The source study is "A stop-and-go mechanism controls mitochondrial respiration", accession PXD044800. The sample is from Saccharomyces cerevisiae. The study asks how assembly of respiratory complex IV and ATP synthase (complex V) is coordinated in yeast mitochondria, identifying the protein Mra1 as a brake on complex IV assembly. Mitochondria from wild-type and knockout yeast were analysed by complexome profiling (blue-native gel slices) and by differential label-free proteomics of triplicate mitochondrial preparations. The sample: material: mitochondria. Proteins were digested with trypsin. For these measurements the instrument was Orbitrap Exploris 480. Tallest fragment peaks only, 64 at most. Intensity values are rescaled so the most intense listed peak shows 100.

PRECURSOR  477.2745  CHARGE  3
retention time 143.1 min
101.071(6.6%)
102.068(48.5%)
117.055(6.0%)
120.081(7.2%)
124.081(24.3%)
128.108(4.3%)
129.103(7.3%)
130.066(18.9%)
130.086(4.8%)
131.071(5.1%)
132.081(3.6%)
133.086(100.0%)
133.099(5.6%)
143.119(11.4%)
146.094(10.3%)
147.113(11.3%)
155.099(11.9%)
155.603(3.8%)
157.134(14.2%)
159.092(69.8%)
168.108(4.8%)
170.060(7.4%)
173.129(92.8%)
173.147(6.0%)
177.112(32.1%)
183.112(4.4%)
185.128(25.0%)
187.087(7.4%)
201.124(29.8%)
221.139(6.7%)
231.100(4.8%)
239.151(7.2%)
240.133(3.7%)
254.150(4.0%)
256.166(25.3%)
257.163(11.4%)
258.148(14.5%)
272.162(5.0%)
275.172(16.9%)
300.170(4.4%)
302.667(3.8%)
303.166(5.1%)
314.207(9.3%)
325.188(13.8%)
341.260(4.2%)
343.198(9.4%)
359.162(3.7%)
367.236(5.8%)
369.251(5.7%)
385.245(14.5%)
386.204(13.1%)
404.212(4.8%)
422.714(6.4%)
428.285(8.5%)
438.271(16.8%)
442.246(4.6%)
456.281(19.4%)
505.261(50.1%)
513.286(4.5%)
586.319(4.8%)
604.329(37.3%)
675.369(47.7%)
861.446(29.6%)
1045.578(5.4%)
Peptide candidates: {"SIIAAIWAVTEQK": 0.99}
Mods: none | Molecular formula: C66H108N16O19 | Precursor error: +2.8 ppm | Explained intensity: 63% | Cleavages seen: 11 of 12 | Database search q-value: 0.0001 | Source protein: Large ribosomal subunit protein mL44 (MRPL3, P36516) | Organism: Saccharomyces cerevisiae | Measured neutral mass: 1428.802 Da
Labelled peaks: 101.071 (immonium Q); 129.103 (y1-18); 130.086 (y1-17); 147.113 (y1); 157.134 (int(IA-28)); 159.092 (immonium W); 173.129 (a2); 183.112 (b2-18); 185.128 (int(IA)); 201.124 (b2); 231.100 (int(TE)); 254.150 (int(AVT-18)); 256.166 (int(IAA)); 257.163 (y2-18); 258.148 (y2-17); 272.162 (int(AVT)); 275.172 (y2); 300.170 (int(IW)); 302.667 (y5^2+); 314.207 (b3); 367.236 (b4-18); 369.251 (int(IIAA)); 385.245 (b4); 386.204 (y3-18); 404.212 (y3); 422.714 (y7-17^2+); 428.285 (a5); 438.271 (b5-18); 442.246 (int(AAIW)); 456.281 (b5); 505.261 (y4); 586.319 (y5-18); 604.329 (y5); 675.369 (y6); 861.446 (y7); 1045.578 (y9)